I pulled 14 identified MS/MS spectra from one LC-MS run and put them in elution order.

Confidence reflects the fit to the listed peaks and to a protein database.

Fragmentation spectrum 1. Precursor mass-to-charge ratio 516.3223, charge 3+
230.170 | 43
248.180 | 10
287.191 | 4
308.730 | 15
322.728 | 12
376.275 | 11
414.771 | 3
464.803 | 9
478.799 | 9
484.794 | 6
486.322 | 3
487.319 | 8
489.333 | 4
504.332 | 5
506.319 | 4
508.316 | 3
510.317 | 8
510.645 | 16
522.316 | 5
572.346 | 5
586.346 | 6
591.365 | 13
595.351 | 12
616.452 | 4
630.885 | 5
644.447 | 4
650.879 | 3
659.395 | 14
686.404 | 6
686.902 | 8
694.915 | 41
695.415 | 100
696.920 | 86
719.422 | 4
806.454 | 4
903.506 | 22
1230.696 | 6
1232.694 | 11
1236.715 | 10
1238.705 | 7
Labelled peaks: y1 at 376.275; y2 at 504.332; y3 at 591.365; y4 at 719.422; y5 at 806.454; y6 at 903.506; y7++ at 630.885; b1 at 287.191; b2 at 644.447; b2++ at 322.728; b4++ at 414.771; b5++ at 478.799; b6++ at 522.316; b7++ at 586.346; y2-H2O at 486.322; a2 at 616.452; precursor-H2O+++ at 510.317; precursor-NH3+++ at 510.645; whole tag at 230.170
Candidates:
#1 (tmt)-GK(tmt)PSQSQK(tmt) - 99%
Chemical formula: C59[13C]12H122N15[15N]3O19
Calculated monoisotopic mass: 1545.9447 Da
Share of listed intensity explained: 33%
Backbone bonds with an ion: 7 of 7

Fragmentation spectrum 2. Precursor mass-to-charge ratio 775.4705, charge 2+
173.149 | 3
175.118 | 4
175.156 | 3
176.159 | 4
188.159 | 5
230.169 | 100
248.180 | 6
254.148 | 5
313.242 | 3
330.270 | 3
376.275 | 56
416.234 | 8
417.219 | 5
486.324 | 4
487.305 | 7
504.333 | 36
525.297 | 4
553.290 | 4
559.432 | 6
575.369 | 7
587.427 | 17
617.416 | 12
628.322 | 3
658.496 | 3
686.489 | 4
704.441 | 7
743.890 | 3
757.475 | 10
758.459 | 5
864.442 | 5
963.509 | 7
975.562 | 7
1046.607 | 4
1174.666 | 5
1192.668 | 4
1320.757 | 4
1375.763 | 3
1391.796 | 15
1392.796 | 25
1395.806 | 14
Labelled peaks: y1 at 376.275; y2 at 504.333; y3 at 575.369; y5 at 864.442; y6 at 963.509; b1 at 587.427; b2 at 686.489; b4 at 975.562; b5 at 1046.607; b6 at 1174.666; y2-H2O at 486.324; y2-NH3 at 487.305; a1 at 559.432; a2 at 658.496; whole tag at 230.169
Candidates:
#1 (tmt)-K(tmt)VC(cam)EAQK(tmt) - 99%
Chemical formula: C59[13C]12H123N14[15N]3O18S
Calculated monoisotopic mass: 1548.9266 Da
Share of listed intensity explained: 62%
Backbone bonds with an ion: 5 of 6

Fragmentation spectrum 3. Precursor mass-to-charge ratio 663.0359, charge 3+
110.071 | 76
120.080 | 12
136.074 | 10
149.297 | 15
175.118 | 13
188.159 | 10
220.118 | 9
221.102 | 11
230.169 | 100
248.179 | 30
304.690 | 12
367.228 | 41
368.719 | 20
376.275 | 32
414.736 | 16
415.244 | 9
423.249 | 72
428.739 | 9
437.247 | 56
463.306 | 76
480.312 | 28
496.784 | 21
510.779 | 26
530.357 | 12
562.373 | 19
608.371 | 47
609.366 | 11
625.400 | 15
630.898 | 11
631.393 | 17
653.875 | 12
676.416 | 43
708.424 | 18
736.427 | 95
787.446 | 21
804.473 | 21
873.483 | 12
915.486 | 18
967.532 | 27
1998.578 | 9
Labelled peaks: y1 at 376.275; y2 at 463.306; y3 at 562.373; y4 at 676.416; y5 at 804.473; y6 at 967.532; b1 at 367.228; b2 at 480.312; b3 at 608.371; b3++ at 304.690; b4 at 736.427; b4++ at 368.719; b5 at 873.483; b5++ at 437.247; b6++ at 510.779; y5-NH3 at 787.446; b5-NH3++ at 428.739; immonium H at 110.071; immonium F at 120.080; immonium Y at 136.074; whole tag at 230.169
Candidates:
#1 (tmt)-HIQQHFYQNVSK(tmt) - 99%
Chemical formula: C85[13C]8H141N23[15N]2O23
Calculated monoisotopic mass: 1986.0841 Da
Share of listed intensity explained: 70%
Backbone bonds with an ion: 11 of 11

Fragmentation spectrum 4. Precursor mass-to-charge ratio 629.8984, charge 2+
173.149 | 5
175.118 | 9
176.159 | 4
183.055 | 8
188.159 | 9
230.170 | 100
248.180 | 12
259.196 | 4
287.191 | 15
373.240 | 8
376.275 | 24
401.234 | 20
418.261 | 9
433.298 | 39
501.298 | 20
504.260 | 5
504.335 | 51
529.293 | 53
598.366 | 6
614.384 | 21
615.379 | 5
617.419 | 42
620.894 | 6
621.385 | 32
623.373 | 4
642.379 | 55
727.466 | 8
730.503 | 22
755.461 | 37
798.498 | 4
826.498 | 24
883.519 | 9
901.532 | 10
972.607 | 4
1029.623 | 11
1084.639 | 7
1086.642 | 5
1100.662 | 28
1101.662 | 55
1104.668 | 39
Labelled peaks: y1 at 376.275; y2 at 433.298; y3 at 504.335; y4 at 617.419; y5 at 730.503; y7 at 972.607; b1 at 287.191; b2 at 401.234; b3 at 529.293; b4 at 642.379; b5 at 755.461; b6 at 826.498; b7 at 883.519; a1 at 259.196; a2 at 373.240; a3 at 501.298; a4 at 614.384; a5 at 727.466; precursor-H2O++ at 620.894; precursor-NH3++ at 621.385; whole tag at 230.170
Candidates:
#1 (tmt)-GNQLLAGK(tmt) - 99%
Chemical formula: C50[13C]8H101N13[15N]2O15
Calculated monoisotopic mass: 1257.7811 Da
Share of listed intensity explained: 72%
Backbone bonds with an ion: 7 of 7

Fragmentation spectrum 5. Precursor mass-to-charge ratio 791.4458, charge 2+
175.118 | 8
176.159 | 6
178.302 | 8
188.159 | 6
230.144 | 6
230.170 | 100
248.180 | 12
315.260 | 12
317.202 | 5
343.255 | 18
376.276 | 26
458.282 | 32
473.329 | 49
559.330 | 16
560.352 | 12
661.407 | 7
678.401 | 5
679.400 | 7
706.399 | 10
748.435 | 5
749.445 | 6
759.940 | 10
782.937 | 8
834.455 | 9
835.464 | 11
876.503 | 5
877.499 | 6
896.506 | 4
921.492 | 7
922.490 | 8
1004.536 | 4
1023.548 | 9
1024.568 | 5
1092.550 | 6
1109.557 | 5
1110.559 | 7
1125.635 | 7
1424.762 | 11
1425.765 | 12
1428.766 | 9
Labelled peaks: y1 at 376.276; y2 at 473.329; y3 at 560.352; y4 at 661.407; y5 at 748.435; y6 at 876.503; b1 at 343.255; b2 at 458.282; b3 at 559.330; b4 at 706.399; b5 at 834.455; b6 at 921.492; b8 at 1109.557; b7-H2O at 1004.536; b8-NH3 at 1092.550; a1 at 315.260; a4 at 678.401; precursor-NH3++ at 782.937; whole tag at 230.170
Candidates:
#1 (tmt)-LDTFQSTSPK(tmt) - 99%
Chemical formula: C65[13C]8H118N14[15N]2O22
Calculated monoisotopic mass: 1580.8816 Da
Share of listed intensity explained: 67%
Backbone bonds with an ion: 9 of 9

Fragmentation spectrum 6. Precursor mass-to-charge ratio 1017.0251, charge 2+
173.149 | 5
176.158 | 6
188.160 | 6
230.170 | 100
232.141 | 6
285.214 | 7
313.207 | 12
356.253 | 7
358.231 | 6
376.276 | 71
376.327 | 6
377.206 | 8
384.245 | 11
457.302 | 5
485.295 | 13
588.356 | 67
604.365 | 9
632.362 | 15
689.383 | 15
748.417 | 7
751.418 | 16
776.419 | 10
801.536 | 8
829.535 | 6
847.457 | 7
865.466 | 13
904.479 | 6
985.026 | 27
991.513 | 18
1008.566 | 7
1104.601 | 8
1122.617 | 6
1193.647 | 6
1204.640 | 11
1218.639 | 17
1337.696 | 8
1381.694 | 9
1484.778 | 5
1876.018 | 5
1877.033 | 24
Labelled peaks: y1 at 376.276; y3 at 588.356; y4 at 751.418; y5 at 865.466; y8 at 1122.617; y9 at 1193.647; y11 at 1337.696; y12 at 1484.778; b1 at 377.206; y5-H2O at 847.457; y8-H2O at 1104.601; b2-CH4SO at 384.245; b3-CH4SO at 485.295; b4-CH4SO at 632.362; b5-CH4SO at 689.383; b6-CH4SO at 776.419; b8-CH4SO at 904.479; b9-CH4SO at 991.513; b11-CH4SO at 1218.639; b12-CH4SO at 1381.694; precursor-CH4SO++ at 985.026; whole tag at 230.170
Candidates:
#1 (tmt)-M(ox)ATFGSAGSINYPDK(tmt) - 99%
Chemical formula: C84[13C]8H143N19[15N]2O28S
Calculated monoisotopic mass: 2032.0341 Da
Share of listed intensity explained: 76%
Backbone bonds with an ion: 9 of 14

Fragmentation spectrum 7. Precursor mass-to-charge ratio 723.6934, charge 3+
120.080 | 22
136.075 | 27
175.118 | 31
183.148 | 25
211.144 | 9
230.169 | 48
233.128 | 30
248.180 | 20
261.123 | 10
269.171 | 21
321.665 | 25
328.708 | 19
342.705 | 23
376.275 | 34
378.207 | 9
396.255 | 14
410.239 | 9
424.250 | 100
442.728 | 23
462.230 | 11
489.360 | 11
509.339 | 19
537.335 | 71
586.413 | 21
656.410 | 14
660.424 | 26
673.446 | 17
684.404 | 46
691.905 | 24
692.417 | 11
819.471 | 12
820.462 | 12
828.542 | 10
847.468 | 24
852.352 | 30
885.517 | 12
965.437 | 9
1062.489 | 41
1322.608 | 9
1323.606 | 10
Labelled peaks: y1 at 175.118; y4 at 462.230; y7 at 852.352; y8 at 965.437; y9 at 1062.489; y11 at 1322.608; b2 at 424.250; b3 at 537.335; b3++ at 269.171; b4 at 684.404; b4++ at 342.705; b5 at 847.468; a2 at 396.255; a3 at 509.339; a4 at 656.410; a5 at 819.471; internal-PI-CO at 183.148; internal-PI at 211.144; internal-YP-CO at 233.128; internal-YP at 261.123; immonium F at 120.080; immonium Y at 136.075; whole tag at 230.169; y11 13C at 1323.606
Candidates:
#1 (tmt)-GHLFYPYPIC(cam)TETADR - 99%
Chemical formula: C96[13C]4H146N23[15N]O28S
Calculated monoisotopic mass: 2168.0564 Da
Share of listed intensity explained: 70%
Backbone bonds with an ion: 9 of 15

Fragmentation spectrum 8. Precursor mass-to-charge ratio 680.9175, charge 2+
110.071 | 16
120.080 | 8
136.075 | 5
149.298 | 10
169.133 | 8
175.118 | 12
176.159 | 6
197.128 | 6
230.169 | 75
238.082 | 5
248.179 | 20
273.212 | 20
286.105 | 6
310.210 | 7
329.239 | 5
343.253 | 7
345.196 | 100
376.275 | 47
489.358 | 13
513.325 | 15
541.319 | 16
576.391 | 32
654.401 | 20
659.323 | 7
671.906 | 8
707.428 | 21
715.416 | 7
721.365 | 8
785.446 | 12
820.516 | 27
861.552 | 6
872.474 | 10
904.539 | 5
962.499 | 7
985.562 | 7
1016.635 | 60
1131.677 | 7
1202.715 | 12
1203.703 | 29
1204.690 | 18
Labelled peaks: y1 at 376.275; y2 at 489.358; y3 at 576.391; y4 at 707.428; y5 at 820.516; y7 at 1016.635; b1 at 345.196; b3 at 541.319; b4 at 654.401; b5 at 785.446; b6 at 872.474; b7 at 985.562; a3 at 513.325; precursor-H2O++ at 671.906; internal-PV-CO at 169.133; internal-PV at 197.128; internal-PVL at 310.210; whole tag at 230.169
Candidates:
#1 (tmt)-DPVLMSLK(tmt) - 99%
Chemical formula: C56[13C]8H111N11[15N]2O16S
Calculated monoisotopic mass: 1359.8202 Da
Share of listed intensity explained: 68%
Backbone bonds with an ion: 6 of 7

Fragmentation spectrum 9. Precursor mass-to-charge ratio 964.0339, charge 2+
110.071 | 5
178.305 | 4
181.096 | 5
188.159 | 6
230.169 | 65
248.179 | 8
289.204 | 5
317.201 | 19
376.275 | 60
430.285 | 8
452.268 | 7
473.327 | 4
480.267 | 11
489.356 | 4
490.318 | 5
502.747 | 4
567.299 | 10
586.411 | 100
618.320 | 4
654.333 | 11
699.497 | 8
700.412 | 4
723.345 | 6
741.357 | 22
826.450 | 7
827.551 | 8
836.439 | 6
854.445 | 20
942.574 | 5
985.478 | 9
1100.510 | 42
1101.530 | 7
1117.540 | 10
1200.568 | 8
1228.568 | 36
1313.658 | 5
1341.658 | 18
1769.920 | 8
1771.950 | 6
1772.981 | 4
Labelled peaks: y1 at 376.275; y2 at 489.356; y3 at 586.411; y4 at 699.497; y5 at 827.551; y6 at 942.574; b1 at 317.201; b2 at 480.267; b3 at 567.299; b4 at 654.333; b5 at 741.357; b6 at 854.445; b7 at 985.478; b8 at 1100.510; b9 at 1228.568; b10 at 1341.658; b5-H2O at 723.345; b6-H2O at 836.439; a1 at 289.204; a2 at 452.268; a6 at 826.450; a9 at 1200.568; a10 at 1313.658; whole tag at 230.169
Candidates:
#1 (tmt)-SYSSSLMDQIPIK(tmt) - 99%
Chemical formula: C80[13C]8H145N17[15N]2O26S
Calculated monoisotopic mass: 1926.0538 Da
Share of listed intensity explained: 84%
Backbone bonds with an ion: 12 of 12

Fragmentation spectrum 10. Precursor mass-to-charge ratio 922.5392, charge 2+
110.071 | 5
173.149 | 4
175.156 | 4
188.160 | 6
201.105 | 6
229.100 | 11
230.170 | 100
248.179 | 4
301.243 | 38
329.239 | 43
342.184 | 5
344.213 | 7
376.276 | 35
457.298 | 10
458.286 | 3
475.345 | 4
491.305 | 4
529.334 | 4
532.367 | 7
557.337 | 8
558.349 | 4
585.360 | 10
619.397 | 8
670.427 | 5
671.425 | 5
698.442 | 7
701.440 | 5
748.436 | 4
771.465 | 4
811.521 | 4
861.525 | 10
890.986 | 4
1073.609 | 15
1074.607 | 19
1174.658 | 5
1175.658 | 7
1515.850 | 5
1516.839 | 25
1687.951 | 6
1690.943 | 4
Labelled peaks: y1 at 376.276; y2 at 475.345; y3 at 532.367; y4 at 619.397; y5 at 748.436; y6 at 861.525; y8 at 1073.609; y9 at 1174.658; y12 at 1515.850; b1 at 329.239; b3 at 557.337; b4 at 670.427; b5 at 771.465; a1 at 301.243; a3 at 529.334; internal-PM-CO at 201.105; internal-PM at 229.100; internal-PMI at 342.184; whole tag at 230.170; y8 13C at 1074.607; y9 13C at 1175.658
Candidates:
#1 (tmt)-VPMITPDLESGVK(tmt) - 90%
Chemical formula: C77[13C]8H144N16[15N]2O24S
Calculated monoisotopic mass: 1843.0531 Da
Share of listed intensity explained: 74%
Backbone bonds with an ion: 10 of 12

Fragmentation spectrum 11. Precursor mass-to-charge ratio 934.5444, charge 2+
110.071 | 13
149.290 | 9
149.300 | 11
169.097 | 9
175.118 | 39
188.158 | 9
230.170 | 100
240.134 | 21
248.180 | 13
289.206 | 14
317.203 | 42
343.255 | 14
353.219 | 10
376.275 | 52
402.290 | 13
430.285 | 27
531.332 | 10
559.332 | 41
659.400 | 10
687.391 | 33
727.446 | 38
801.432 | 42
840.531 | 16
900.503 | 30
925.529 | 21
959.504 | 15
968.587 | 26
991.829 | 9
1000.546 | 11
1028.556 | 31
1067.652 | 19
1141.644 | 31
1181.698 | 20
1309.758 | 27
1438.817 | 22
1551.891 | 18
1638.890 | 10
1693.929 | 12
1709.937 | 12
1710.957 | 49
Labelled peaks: y1 at 175.118; y7 at 727.446; y8 at 840.531; y9 at 968.587; y10 at 1067.652; y11 at 1181.698; y12 at 1309.758; y13 at 1438.817; y14 at 1551.891; b1 at 317.203; b2 at 430.285; b3 at 559.332; b4 at 687.391; b5 at 801.432; b6 at 900.503; b7 at 1028.556; b8 at 1141.644; a1 at 289.206; a2 at 402.290; a3 at 531.332; precursor-H2O++ at 925.529; internal-PA at 169.097; internal-PAA at 240.134; internal-LPAA at 353.219; whole tag at 230.170
Candidates:
#1 (tmt)-SLEQNVQLPAALLSR - 99%
Chemical formula: C79[13C]4H143N22[15N]O25
Calculated monoisotopic mass: 1867.0730 Da
Share of listed intensity explained: 74%
Backbone bonds with an ion: 9 of 14

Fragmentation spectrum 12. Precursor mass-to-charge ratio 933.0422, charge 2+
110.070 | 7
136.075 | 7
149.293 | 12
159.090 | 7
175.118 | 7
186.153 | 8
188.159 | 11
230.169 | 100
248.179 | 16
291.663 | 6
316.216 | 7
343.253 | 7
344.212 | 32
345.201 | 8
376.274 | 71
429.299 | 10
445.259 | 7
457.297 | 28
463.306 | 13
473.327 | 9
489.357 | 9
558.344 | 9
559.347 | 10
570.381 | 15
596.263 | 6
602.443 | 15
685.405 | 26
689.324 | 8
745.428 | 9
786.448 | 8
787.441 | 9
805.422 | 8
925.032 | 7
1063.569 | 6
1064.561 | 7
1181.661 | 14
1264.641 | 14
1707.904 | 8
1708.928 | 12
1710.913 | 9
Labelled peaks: y1 at 376.274; y2 at 489.357; y3 at 602.443; b1 at 344.212; b2 at 457.297; b3 at 570.381; b4 at 685.405; b5 at 786.448; b7 at 1063.569; a1 at 316.216; a2 at 429.299; immonium Y at 136.075; whole tag at 230.169
Candidates:
#1 (tmt)-NLLDTYNAELLK(tmt) - 99%
Chemical formula: C79[13C]8H143N17[15N]2O25
Calculated monoisotopic mass: 1864.0712 Da
Share of listed intensity explained: 57%
Backbone bonds with an ion: 9 of 11

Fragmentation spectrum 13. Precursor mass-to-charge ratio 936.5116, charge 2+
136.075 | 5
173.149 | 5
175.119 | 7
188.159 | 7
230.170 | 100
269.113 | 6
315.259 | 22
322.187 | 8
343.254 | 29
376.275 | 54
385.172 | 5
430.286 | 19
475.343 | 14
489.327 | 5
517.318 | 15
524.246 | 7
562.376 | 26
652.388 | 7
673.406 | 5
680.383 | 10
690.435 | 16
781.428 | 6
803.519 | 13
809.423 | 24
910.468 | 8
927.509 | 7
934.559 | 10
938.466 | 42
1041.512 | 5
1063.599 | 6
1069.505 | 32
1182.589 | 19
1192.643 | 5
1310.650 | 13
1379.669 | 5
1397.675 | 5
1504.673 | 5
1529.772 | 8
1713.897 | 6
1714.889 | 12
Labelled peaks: y1 at 376.275; y2 at 475.343; y3 at 562.376; y4 at 690.435; y5 at 803.519; y6 at 934.559; y7 at 1063.599; y8 at 1192.643; y11 at 1529.772; b1 at 343.254; b2 at 430.286; b3 at 517.318; b4 at 680.383; b5 at 809.423; b6 at 938.466; b7 at 1069.505; b8 at 1182.589; b9 at 1310.650; b10 at 1397.675; y4-NH3 at 673.406; b10-H2O at 1379.669; a1 at 315.259; a3 at 489.327; a4 at 652.388; a5 at 781.428; a6 at 910.468; a7 at 1041.512; precursor-H2O++ at 927.509; immonium Y at 136.075; whole tag at 230.170
Candidates:
#1 (tmt)-LSSYEEMLQSVK(tmt) - 99%
Chemical formula: C77[13C]8H140N16[15N]2O26S
Calculated monoisotopic mass: 1871.0116 Da
Share of listed intensity explained: 89%
Backbone bonds with an ion: 11 of 11

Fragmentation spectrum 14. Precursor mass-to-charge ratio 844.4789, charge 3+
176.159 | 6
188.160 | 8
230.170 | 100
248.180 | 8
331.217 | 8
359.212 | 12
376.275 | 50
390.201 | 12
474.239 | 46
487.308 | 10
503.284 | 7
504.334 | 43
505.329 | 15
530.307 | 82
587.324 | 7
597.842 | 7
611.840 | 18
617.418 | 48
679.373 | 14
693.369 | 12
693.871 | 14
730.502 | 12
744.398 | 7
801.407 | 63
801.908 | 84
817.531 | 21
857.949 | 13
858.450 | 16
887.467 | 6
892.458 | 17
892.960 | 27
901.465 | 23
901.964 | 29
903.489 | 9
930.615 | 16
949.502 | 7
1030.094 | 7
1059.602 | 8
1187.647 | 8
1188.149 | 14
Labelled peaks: y1 at 376.275; y2 at 504.334; y3 at 617.418; y4 at 730.502; y5 at 817.531; y6 at 930.615; b1 at 359.212; b2 at 474.239; b3 at 587.324; b5 at 1059.602; b5++ at 530.307; b6++ at 611.840; b7++ at 693.369; b9++ at 801.407; b10++ at 857.949; b11++ at 901.465; y2-NH3 at 487.308; b11-H2O++ at 892.458; b11-NH3++ at 892.960; b12-NH3++ at 949.502; a1 at 331.217; whole tag at 230.170; b7++ 13C at 693.871; b9++ 13C at 801.908; b10++ 13C at 858.450; b11++ 13C at 901.964
Candidates:
#1 (tmt)-EDIK(tmt)DYYTDLSILQK(tmt) - 99%
Chemical formula: C107[13C]12H190N21[15N]3O35
Calculated monoisotopic mass: 2530.4139 Da
Share of listed intensity explained: 86%
Backbone bonds with an ion: 12 of 14

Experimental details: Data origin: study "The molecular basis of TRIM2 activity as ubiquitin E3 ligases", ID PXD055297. The study's record names Homo sapiens and Mus musculus. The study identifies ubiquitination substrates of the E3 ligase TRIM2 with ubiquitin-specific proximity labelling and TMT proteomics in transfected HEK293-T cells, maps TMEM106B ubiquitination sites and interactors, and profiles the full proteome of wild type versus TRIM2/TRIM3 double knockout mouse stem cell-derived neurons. Conditions of this sample: method: TMT isobaric labelling, high pH reversed-phase fractionation, nanoLC-MS/MS DDA; fraction: fraction 3. Proteolytic enzyme: trypsin. Which fragmentation method? HCD.